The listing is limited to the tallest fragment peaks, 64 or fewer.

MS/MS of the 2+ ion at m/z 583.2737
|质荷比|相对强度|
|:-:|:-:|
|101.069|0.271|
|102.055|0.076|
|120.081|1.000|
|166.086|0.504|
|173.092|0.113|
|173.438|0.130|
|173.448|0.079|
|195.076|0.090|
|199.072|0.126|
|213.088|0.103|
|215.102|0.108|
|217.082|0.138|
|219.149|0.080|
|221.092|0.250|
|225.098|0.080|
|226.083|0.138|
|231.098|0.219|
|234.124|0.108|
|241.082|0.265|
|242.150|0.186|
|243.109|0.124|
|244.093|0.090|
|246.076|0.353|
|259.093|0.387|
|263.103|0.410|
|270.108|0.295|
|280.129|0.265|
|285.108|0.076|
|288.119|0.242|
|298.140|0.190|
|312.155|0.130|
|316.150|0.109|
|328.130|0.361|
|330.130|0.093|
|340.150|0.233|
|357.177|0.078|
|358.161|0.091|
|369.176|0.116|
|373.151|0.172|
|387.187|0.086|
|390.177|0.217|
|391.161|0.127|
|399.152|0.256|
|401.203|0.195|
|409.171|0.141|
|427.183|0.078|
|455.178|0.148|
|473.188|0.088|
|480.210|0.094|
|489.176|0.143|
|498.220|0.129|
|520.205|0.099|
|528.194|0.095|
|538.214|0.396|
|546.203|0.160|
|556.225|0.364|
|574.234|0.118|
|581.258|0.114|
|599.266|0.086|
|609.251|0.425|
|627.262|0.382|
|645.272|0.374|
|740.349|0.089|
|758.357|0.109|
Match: EEVDTALQNF - 99%
Chemical formula: C50H76N12O20
Precursor mass error: +2.5 ppm
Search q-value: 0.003
Source protein: Brefeldin A-inhibited guanine nucleotide-exchange protein 3 (ARFGEF3, Q5TH69)
Location: 694-703
Observed mass: 1164.533 Da
Order taken from the database: none
Explained peaks: a1 at 102.055, immonium F at 120.081, y1 at 166.086, int(TA) at 173.092, int(DT-18) at 199.072, int(VD) at 215.102, int(DT) at 217.082, a2 at 231.098, b2-18 at 241.082, int(LQ) at 242.150, int(QN) at 243.109, b2 at 259.093, y2-17 at 263.103, int(DTA-18) at 270.108, y2 at 280.129, int(DTA) at 288.119, int(VDT-18) at 298.140, int(VDT) at 316.150, b3-18 at 340.150, b3 at 358.161, int(VDTA) at 387.187, y3-18 at 390.177, y3-17 at 391.161, int(DTAL) at 401.203, b4-18 at 455.178, b4 at 473.188, b5-18 at 556.225, b5 at 574.234, b6-18 at 627.262, b6 at 645.272, b7-18 at 740.349, b7 at 758.357

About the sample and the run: Source species: Homo sapiens. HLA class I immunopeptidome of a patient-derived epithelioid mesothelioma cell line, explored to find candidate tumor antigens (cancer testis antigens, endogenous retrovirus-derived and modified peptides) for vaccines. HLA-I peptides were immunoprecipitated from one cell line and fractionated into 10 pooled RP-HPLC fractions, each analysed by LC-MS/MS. No enzymatic digestion preceded the measurement of these peptides. Mass spectrometer used: Orbitrap Fusion.